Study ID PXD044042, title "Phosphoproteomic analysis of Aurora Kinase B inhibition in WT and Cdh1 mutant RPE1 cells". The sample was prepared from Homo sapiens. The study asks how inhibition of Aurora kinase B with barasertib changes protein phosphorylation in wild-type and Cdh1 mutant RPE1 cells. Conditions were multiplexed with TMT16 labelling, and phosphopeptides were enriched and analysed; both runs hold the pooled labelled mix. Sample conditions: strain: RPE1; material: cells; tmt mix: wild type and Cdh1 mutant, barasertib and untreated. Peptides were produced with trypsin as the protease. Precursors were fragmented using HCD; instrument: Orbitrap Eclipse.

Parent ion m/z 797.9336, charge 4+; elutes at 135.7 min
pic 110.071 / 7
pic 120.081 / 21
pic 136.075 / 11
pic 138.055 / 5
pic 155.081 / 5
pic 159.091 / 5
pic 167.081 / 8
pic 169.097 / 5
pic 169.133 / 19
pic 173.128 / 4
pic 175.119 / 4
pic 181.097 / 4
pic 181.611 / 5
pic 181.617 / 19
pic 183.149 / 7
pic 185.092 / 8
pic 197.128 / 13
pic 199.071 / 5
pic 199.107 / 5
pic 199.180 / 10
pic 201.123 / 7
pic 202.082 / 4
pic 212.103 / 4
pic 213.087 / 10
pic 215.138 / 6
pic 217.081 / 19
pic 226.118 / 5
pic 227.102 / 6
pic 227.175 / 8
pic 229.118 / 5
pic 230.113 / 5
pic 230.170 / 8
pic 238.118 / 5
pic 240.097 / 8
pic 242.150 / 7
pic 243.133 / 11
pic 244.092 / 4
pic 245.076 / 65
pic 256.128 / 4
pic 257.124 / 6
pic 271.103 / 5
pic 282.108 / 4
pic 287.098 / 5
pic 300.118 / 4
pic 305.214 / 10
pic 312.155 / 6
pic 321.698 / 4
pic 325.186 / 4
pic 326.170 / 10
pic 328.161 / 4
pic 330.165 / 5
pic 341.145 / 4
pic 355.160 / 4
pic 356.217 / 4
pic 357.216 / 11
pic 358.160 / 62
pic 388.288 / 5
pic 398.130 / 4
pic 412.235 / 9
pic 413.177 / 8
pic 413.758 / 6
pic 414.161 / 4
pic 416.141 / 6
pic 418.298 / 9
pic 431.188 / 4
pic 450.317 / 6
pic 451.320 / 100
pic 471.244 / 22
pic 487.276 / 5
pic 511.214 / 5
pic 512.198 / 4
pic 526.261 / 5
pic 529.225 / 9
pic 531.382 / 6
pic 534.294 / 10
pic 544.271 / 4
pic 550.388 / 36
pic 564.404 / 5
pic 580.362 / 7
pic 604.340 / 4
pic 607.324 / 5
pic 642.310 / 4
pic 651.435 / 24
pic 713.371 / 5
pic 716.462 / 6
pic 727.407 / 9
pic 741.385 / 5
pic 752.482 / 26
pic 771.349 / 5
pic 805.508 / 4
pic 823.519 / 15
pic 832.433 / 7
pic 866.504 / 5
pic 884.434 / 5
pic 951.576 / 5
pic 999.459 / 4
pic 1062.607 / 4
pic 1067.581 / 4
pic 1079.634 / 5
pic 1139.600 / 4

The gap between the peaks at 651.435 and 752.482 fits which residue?
Gap 101.047: threonine (T), residue mass 101.048.

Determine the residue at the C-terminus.
Lysine, symbol K.

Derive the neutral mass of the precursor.
With 1.00728 as the proton mass, (m/z − 1.00728) × 4 = 3187.705 Da.

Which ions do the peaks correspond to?
173.13,internal TV-CO
199.18,internal LI-CO
201.12,internal TV
202.08,internal SN
212.10,internal SAA-H2O
215.14,internal EL-CO
217.08,a(2)
227.18,internal LI
229.12,internal DI
230.11,internal SAA
242.15,internal IQ
243.13,internal EL
245.08,b(2)
257.12,internal QQ
287.10,internal GND
305.21,whole tag
328.16,internal QQA
330.17,a(3)
356.22,internal ELI
358.16,b(3)
416.14,internal EGND
451.32,y(1)
471.24,b(4)
550.39,y(2)
651.44,y(3)
713.37,b(6)
752.48,y(4)
805.51,y(5)-H2O
823.52,y(5)
884.43,b(8)
951.58,y(6)
999.46,b(9)
1062.61,y(7)-NH3
1079.63,y(7)

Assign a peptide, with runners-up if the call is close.
1. DELILEGNDIELVSNSAALIQQATTVK[+304.2071] (99%)

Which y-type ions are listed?
y1, y2, y3, y4, y5, y6 and y7.